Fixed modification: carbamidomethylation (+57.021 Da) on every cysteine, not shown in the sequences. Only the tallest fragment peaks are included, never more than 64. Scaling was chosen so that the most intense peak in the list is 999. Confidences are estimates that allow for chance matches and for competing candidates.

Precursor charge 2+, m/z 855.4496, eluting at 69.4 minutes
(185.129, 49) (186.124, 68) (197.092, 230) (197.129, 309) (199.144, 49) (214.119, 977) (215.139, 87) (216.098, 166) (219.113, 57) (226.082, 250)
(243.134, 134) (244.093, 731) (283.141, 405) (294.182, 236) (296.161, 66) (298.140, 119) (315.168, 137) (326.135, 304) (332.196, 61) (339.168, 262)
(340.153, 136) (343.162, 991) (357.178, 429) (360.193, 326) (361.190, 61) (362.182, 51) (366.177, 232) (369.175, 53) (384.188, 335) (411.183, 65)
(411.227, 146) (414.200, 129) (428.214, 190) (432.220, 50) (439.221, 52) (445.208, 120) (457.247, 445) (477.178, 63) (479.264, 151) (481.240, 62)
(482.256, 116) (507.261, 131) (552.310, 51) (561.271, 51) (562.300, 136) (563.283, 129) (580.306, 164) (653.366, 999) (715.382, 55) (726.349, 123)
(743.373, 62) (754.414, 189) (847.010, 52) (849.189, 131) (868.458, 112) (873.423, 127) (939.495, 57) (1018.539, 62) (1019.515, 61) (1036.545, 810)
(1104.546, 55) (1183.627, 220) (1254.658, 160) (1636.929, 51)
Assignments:
* 294.182 = y2
* 457.247 = y3
* 653.366 = y5
* 754.414 = y6
* 868.458 = y7
* 939.495 = y8
* 1036.545 = y9
* 1183.627 = y10
* 1254.658 = y11
* 214.119 = b2
* 343.162 = b3
* 1018.539 = y9-18
* 1019.515 = y9-17
* 197.092 = b2-17
* 326.135 = b3-17
* 439.221 = b4-17
* 186.124 = a2
* 315.168 = a3
* 185.129 = int(IA)
* 197.129 = int(PV)
* 215.139 = int(EI-28)
* 216.098 = int(NT)
* 219.113 = int(AF)
* 226.082 = int(NE-18)
* 243.134 = int(EI)
* 244.093 = int(NE)
* 283.141 = int(PAN)
* 332.196 = int(IAF)
* 339.168 = int(NEI-18)
* 357.178 = int(NEI)
* 360.193 = int(PVY)
* 384.188 = int(PANT)
* 428.214 = int(NEIA)
* 481.240 = int(PANTP)
* 507.261 = int(PVYF)
* 580.306 = int(PANTPV)
ID: VNEIAFPANTPVYFK
Certainty: 99%
Chemical formula: C82H120N18O22
Mass error: +1.3 ppm
Matched intensity: 80%
Observed mass: 1708.885 Da

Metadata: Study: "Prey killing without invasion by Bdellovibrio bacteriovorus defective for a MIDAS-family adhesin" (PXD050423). Urea denaturation, TCEP reduction, chloroacetamide alkylation, LysC and trypsin digestion, C18 stage-tip desalting; nanoLC (C18, 120 min gradient) on Q Exactive, DDA, HCD. Sample conditions: organism: Escherichia coli prey with Bdellovibrio bacteriovorus predator; strain: B. bacteriovorus HD100 Δbd0875 on E. coli S17-1; material: empty bdelloplasts enriched by Percoll gradient; genotype: predator deletion of bd0875 (MIDAS adhesin). Protease for the digest: trypsin. Mass spectrometer Q Exactive, fragmentation HCD.